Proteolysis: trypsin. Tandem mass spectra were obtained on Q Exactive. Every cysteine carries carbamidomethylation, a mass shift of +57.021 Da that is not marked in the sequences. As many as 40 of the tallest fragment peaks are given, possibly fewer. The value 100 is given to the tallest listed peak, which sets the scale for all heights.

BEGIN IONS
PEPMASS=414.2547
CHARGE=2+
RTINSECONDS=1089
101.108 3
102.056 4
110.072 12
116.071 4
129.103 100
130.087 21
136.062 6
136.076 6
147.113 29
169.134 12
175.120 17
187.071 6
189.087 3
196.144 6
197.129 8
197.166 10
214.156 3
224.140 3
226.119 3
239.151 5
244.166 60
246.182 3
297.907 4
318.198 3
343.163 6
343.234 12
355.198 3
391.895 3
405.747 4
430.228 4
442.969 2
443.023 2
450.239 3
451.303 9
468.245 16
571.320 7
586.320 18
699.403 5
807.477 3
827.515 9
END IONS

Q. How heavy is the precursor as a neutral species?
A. The neutral mass is 826.495 Da, from (m/z − 1.00728) × 2.

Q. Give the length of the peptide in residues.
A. 8 residues in total.

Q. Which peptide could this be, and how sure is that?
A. {"KIGVGEPK": "98%"}

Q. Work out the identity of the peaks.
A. 147.113 (y1), 244.166 (y2), 430.228 (y4), 586.320 (y6), 699.403 (y7), 129.103 (y1-H2O), 130.087 (y1-NH3), 355.198 (y3-H2O), 101.108 (a1), 343.163 (internal-GVGE), 102.056 (E immonium)